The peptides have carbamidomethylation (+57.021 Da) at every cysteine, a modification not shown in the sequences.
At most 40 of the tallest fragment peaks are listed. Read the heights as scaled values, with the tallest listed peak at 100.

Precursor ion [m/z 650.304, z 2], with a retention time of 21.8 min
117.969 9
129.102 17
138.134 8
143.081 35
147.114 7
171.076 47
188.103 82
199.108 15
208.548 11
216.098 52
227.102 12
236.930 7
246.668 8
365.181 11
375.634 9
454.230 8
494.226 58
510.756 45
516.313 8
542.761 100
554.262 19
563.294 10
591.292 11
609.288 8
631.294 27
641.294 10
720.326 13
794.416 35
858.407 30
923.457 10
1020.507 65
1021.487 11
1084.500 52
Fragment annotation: 542.761 y9^2 | 188.103 a2 | 1020.507 y9-64 | 494.226 y4 | 216.098 b2 | 1084.500 y9 | 510.756 y9-64^2 | 794.416 y7-64 | 858.407 y7 | 631.294 y5 | 129.102 y1-18 | 199.108 int(TP) | 720.326 int(PENLHE) | 227.102 int(PE) | 365.181 y3 | 641.294 p-18^2 | 923.457 y8-64 | 454.230 int(PENL) | 147.114 y1
Best candidate: NTPENLHEM[Oxidation]AK, probability 0.99
Molecular formula: C53H86N16O20S | Calculated mass: 1298.5925 Da | Organism: Homo sapiens | Measured neutral mass: 1298.593 Da | Residues the ladder does not order: N1-T2, P3-E4, N5-L6, M9-A10

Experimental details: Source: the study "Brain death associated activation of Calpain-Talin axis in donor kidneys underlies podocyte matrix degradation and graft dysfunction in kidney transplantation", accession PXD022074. Source species: Homo sapiens. Conditions of this sample: run type: fraction series; material: kidney cortex biopsy, pooled; fraction: gel slice 17. Digest: trypsin. The data come from Q Exactive HF.